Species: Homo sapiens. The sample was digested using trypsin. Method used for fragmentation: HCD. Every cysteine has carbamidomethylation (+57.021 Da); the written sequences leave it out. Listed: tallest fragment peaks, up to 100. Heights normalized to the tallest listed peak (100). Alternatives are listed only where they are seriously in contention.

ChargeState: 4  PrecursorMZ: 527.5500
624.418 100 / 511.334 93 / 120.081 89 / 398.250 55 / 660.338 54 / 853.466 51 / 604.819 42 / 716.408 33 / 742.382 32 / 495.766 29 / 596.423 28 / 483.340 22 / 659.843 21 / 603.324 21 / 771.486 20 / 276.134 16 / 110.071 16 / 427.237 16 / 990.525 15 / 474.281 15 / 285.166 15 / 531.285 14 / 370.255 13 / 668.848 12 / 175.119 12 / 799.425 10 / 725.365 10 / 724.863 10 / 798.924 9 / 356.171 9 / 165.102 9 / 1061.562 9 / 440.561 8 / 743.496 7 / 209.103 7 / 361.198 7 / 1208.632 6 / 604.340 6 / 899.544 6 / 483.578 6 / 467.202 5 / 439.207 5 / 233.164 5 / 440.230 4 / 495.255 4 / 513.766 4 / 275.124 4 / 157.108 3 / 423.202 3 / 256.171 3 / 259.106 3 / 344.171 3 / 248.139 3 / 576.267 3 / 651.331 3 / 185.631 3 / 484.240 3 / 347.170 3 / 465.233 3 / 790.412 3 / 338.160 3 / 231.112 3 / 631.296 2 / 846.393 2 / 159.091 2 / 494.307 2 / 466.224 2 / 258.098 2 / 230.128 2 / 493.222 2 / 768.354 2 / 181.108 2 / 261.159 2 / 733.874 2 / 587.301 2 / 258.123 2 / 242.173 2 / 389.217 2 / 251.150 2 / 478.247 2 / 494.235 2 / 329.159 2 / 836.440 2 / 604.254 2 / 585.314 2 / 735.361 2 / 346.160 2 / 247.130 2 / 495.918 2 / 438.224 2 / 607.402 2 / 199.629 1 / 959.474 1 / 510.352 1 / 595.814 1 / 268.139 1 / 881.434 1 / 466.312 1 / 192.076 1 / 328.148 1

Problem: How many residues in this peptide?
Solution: Peptide length = 16 residues.

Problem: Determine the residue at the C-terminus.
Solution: Arginine (R)

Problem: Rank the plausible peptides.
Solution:
* RQLLLFQFAHHLELWR (almost certain, 99%)

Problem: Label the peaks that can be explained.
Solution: 110.07 is imm(H) | 120.08 is imm(F) | 157.11 is y1-18 | 159.09 is imm(W) | 175.12 is y1 | 181.11 is internal-AH-28 | 199.63 is b3^2 | 209.10 is internal-AH | 233.16 is internal-LF-28 | 247.13 is internal-HH-28 | 248.14 is internal-FQ-28 | 251.15 is internal-HL | 256.17 is b4^2 | 261.16 is internal-LF | 268.14 is b2-17 | 275.12 is internal-HH | 276.13 is internal-FQ | 285.17 is b2 | 344.17 is y2-17 | 346.16 is internal-AHH | 347.17 is internal-QFA | 356.17 is internal-FAH | 361.20 is y2 | 370.26 is a3 | 389.22 is internal-LFQ | 398.25 is b3 | 423.20 is internal-FQF | 427.24 is y6^2 | 474.28 is y3 | 483.34 is a4 | 494.24 is internal-FQFA | 494.31 is b4-17 | 495.26 is y11^3 | 495.77 is y7^2 | 511.33 is b4 | 531.29 is y8^2 | 585.31 is y4-18 | 595.81 is y9-18^2 | 596.42 is a5 | 603.32 is y4 | 604.82 is y9^2 | 624.42 is b5 | 659.84 is y10-18^2 | 660.34 is y10-17^2 | 668.85 is y10^2 | 716.41 is y5 | 733.87 is y11-17^2 | 742.38 is y11^2 | 743.50 is a6 | 771.49 is b6 | 790.41 is y12-17^2 | 798.92 is y12^2 | 799.43 is y12^2 isotope | 836.44 is y6-17 | 853.47 is y6 | 899.54 is b7 | 990.53 is y7 | 1061.56 is y8 | 1208.63 is y9

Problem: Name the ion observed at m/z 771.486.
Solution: The ion at m/z 771.486 is b6, corresponding to the first 6 residues (RQLLLF), charge 1+.

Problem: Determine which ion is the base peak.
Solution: The annotation at m/z 624.418 is b5, which stands for the first 5 residues (RQLLL), charge 1+.

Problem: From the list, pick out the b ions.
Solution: b2, b3, b4, b5, b6 and b7.